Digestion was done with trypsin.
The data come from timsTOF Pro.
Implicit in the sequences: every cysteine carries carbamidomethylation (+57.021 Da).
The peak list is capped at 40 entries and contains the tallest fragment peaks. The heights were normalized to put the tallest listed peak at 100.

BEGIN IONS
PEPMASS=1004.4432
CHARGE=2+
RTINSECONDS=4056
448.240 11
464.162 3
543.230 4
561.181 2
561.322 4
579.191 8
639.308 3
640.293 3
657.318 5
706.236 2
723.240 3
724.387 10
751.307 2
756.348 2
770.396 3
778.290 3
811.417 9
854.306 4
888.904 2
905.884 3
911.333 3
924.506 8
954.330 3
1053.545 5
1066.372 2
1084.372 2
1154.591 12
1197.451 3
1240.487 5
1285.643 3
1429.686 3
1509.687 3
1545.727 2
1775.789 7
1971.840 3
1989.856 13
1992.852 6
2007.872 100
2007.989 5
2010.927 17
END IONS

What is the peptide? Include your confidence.
MTCADGSMTELSYISVDK - 99%

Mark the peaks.
y4 at 448.24 | b4 at 464.16 | b5-H2O at 561.18 | y5 at 561.32 | b5 at 579.19 | b7 at 723.24 | y6 at 724.39 | y7 at 811.42 | y8 at 924.51 | y9 at 1053.55 | b10-H2O at 1066.37 | b10 at 1084.37 | y10 at 1154.59 | b11 at 1197.45 | y11 at 1285.64 | y13 at 1429.69 | y16 at 1775.79 | prec at 2007.87